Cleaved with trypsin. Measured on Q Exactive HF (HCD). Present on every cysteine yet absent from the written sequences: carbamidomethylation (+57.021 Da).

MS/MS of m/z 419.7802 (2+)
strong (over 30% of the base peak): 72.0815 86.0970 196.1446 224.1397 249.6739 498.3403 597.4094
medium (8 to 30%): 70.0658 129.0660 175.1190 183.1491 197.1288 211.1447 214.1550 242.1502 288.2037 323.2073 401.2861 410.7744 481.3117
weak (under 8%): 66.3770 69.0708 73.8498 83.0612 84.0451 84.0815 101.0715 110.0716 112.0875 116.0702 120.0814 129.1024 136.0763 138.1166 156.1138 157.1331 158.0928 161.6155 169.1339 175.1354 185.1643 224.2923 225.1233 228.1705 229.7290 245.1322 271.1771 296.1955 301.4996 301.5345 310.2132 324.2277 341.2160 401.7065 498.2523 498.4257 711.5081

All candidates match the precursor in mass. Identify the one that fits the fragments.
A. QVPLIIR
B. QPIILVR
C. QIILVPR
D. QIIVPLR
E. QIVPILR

QIVPILR, candidate E.

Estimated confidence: near certain
Interpreted peaks:
| m/z | ion |
|---|---|
| 70.0658 | immonium P |
| 72.0815 | immonium V |
| 84.0451 | immonium Q-NH3 |
| 86.0970 | immonium L/I |
| 101.0715 | a1 |
| 112.0875 | immonium R-NH3 |
| 158.0928 | y1-NH3 |
| 169.1339 | int(VP-CO) |
| 175.1190 | y1 |
| 183.1491 | int(PI-CO) |
| 197.1288 | int(VP) |
| 211.1447 | int(PI) |
| 214.1550 | a2 |
| 224.1397 | b2-H2O |
| 225.1233 | b2-NH3 |
| 242.1502 | b2 |
| 249.6739 | y4++ |
| 271.1771 | y2-NH3 |
| 288.2037 | y2 |
| 310.2132 | int(IVP) |
| 323.2073 | b3-H2O |
| 324.2277 | int(PIL) |
| 341.2160 | b3 |
| 401.2861 | y3 |
| 410.7744 | prec-H2O++ |
| 481.3117 | y4-NH3 |
| 498.3403 | y4 |
| 597.4094 | y5 |